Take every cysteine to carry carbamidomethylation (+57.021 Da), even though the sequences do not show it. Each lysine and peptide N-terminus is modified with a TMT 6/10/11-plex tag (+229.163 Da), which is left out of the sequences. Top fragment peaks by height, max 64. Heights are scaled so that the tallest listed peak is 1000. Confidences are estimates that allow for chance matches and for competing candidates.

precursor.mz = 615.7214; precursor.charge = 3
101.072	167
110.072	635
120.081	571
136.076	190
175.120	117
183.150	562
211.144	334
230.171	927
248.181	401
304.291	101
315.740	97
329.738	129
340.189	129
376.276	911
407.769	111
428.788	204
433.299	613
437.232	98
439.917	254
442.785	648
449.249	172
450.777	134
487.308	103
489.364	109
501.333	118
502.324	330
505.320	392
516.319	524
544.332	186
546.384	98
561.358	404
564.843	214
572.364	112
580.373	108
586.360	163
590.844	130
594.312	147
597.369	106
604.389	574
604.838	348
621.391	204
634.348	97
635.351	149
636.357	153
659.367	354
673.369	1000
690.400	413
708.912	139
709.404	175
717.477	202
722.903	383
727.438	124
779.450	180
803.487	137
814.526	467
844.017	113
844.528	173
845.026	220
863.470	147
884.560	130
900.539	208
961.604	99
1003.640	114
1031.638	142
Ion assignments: 376.28 (y1), 505.32 (y2), 604.39 (y3), 717.48 (y4), 814.53 (y5), 407.77 (y5²⁺), 961.60 (y6), 329.74 (b2²⁺), 884.56 (b4), 442.79 (b4²⁺), 1031.64 (b5), 516.32 (b5²⁺), 564.84 (b6²⁺), 621.39 (b7²⁺), 487.31 (y2-H2O), 1003.64 (a5), 120.08 (Imm-F), 230.17 (tag ion)
Peptide call: KAPEFPIVEK, very high
Monoisotopic mass: 1844.1380 Da | Precursor error: +2.4 ppm | Intensity explained: 38% | Bonds covered: 7 of 9 | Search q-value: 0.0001 | Protein: BBSome complex member BBS4 (Bbs4, A0A8I6AHB5) | Organism: Rattus norvegicus | Observed mass: 1844.142 Da

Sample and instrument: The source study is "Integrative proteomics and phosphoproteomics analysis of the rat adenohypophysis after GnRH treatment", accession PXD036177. Species of origin: Rattus norvegicus. Conditions of this sample: material: adenohypophysis; multiplexed conditions: negative control and GnRH (gonadorelin) treated. The proteins had been digested by trypsin. Tandem mass spectra were obtained on Q Exactive HF by means of HCD fragmentation.